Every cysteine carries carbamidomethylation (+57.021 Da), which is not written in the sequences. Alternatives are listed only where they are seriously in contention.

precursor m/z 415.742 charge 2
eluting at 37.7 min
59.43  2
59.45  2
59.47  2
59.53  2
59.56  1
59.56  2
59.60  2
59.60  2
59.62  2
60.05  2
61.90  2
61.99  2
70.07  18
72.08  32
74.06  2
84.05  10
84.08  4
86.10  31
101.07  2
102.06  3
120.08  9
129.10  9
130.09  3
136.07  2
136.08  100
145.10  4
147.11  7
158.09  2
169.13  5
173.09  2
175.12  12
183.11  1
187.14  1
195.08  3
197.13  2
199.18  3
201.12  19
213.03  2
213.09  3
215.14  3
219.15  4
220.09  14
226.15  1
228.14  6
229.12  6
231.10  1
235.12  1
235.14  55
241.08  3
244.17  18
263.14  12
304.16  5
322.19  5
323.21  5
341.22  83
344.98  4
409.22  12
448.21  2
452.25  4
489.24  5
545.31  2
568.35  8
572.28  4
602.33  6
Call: YVVQPPK
Probability correct: 0.98
Modifications: none; Molecular formula: C40H63N9O10; Calculated mass: 829.4698 Da; Explained intensity: 65%; Backbone bonds with an ion: 5 of 6; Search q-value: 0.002; Observed mass: 829.469 Da; Residues whose order the peaks leave open: Y1-V2
Assignments: immonium P at 70.07, immonium V at 72.08, immonium Q-NH3 at 84.05, immonium K-NH3 at 84.08, immonium Q at 101.07, y1-H2O at 129.10, y1-NH3 at 130.09, immonium Y at 136.08, y1 at 147.11, y2-H2O at 226.15, internal VQ at 228.14, y4^2 at 235.14, y2 at 244.17, b2 at 263.14, y3-H2O at 323.21, y3 at 341.22, y4-NH3 at 452.25, y5 at 568.35

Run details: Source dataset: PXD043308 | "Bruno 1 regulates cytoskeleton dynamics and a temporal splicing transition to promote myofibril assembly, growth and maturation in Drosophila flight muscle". The material is from Drosophila melanogaster. Recorded for this sample: material: flight muscle. Protein cleavage by trypsin. Instrument and fragmentation method: Q Exactive HF, HCD.